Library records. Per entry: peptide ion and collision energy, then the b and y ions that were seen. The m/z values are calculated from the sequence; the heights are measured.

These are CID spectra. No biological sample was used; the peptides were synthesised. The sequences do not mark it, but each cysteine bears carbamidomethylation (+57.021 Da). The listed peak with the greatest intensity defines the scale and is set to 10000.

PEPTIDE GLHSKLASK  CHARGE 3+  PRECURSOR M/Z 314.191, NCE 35
147.113: 700 y1
153.095: 106 y3^2+
154.589: 32 b3^2+
171.113: 1364 b2
198.106: 193 b4^2+
209.637: 1903 y4^2+
234.145: 1630 y2
262.153: 1484 b5^2+
273.684: 178 y5^2+
305.182: 5615 y3
308.172: 7686 b3
317.200: 59 y6^2+
318.695: 95 b6^2+
354.214: 595 b7^2+
385.730: 10000 y7^2+
395.204: 406 b4
397.730: 742 b8^2+
418.266: 2229 y4
442.272: 346 y8^2+
523.299: 964 b5
546.361: 62 y5
633.393: 84 y6
636.383: 14 b6
707.420: 4 b7

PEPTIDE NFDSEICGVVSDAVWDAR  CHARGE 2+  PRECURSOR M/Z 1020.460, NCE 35
361.183: 831 y3
377.146: 261 b3
464.178: 248 b4
547.262: 3496 y4
559.285: 268 y10^2+
593.220: 763 b5
646.331: 2217 y5
706.304: 1322 b6
717.368: 4055 y6
724.354: 874 y13^2+
832.391: 3000 y15^2+
832.395: 3000 y7
866.335: 1057 b7
919.427: 10000 y8
923.356: 762 b8
963.439: 1327 y17^2+
1022.425: 138 b9
1117.564: 1049 y10
1121.493: 3462 b10
1174.585: 6479 y11
1208.525: 1062 b11
1323.552: 1271 b12
1334.616: 6177 y12
1394.589: 1473 b13
1447.700: 2812 y13
1493.658: 1949 b14
1576.742: 551 y14
1663.774: 472 y15
1679.737: 887 b15
1778.801: 431 y16
1794.764: 560 b16
1865.801: 418 b17

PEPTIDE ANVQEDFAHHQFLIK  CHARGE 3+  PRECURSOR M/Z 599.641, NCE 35
186.087: 649 b2
187.144: 83 y3^2+
260.197: 65 y2
285.156: 764 b3
373.281: 75 y3
393.237: 114 y6^2+
413.214: 163 b4
461.767: 302 y7^2+
497.285: 350 y8^2+
506.728: 74 b9^2+
520.349: 123 y4
542.257: 280 b5
570.819: 1007 y9^2+
575.257: 198 b10^2+
628.333: 1704 y10^2+
639.286: 101 b11^2+
648.408: 148 y5
657.284: 173 b6
692.854: 7510 y11^2+
712.821: 117 b12^2+
756.883: 9194 y12^2+
769.363: 479 b13^2+
785.467: 276 y6
804.352: 134 b7
806.418: 10000 y13^2+
825.905: 415 b14^2+
863.439: 411 y14^2+
875.389: 59 b8
922.526: 93 y7
993.563: 34 y8
1012.448: 35 b9
1140.631: 31 y9
1149.507: 8 b10
1255.658: 11 y10

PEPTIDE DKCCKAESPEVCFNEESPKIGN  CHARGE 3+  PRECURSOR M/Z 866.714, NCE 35
244.129: 76 b2
282.599: 51 b4^2+
303.166: 257 y3
308.177: 300 y6^2+
382.165: 95 b6^2+
404.160: 695 b3
431.261: 1149 y4
437.219: 235 y8^2+
446.686: 478 b7^2+
490.202: 485 b8^2+
494.241: 201 y9^2+
528.314: 5474 y5
538.729: 264 b9^2+
564.190: 799 b4
603.250: 2253 b10^2+
615.346: 4463 y6
647.790: 696 y11^2+
652.784: 4893 b11^2+
692.285: 1427 b5
697.324: 721 y12^2+
732.799: 4148 b12^2+
744.389: 3752 y7
761.846: 242 y13^2+
763.323: 1232 b6
806.334: 4219 b13^2+
810.372: 4436 y14^2+
853.888: 1606 y15^2+
873.431: 976 y8
892.365: 3298 b7
918.409: 901 y16^2+
927.876: 5361 b15^2+
953.928: 815 y17^2+
979.397: 4338 b8
987.474: 5151 y9
992.398: 6963 b16^2+
1017.975: 670 y18^2+
1035.914: 10000 b17^2+
1076.450: 509 b9
1084.440: 1259 b18^2+
1097.991: 547 y19^2+
1134.543: 4119 y10
1148.488: 5176 b19^2+
1178.006: 1405 y20^2+
1205.030: 605 b20^2+
1205.493: 2050 b10
1233.540: 976 b21^2+
1294.573: 4512 y11
1304.561: 2544 b11
1393.642: 1020 y12
1464.592: 271 b12
1522.684: 125 y13
1611.660: 193 b13
1619.737: 280 y14
1706.769: 292 y15
1725.703: 19 b14
1835.812: 44 y16
1854.745: 8 b15
1983.788: 21 b16

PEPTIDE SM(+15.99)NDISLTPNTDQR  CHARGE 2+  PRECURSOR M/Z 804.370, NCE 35
235.075: 61 b2
303.178: 615 y2
349.118: 70 b3
416.201: 76 y7^2+
418.204: 594 y3
464.145: 782 b4
516.259: 98 y9^2+
519.252: 839 y4
577.229: 1338 b5
630.315: 181 y11^2+
633.295: 214 y5
664.261: 484 b6
687.336: 702 y12^2+
730.348: 10000 y6
777.345: 1611 b7
831.396: 5786 y7
878.392: 2344 b8
944.480: 1392 y8
975.445: 72 b9
1031.512: 4370 y9
1089.488: 125 b10
1144.596: 699 y10
1190.536: 103 b11
1259.623: 177 y11
1305.563: 417 b12
1373.666: 309 y12
1433.621: 95 b13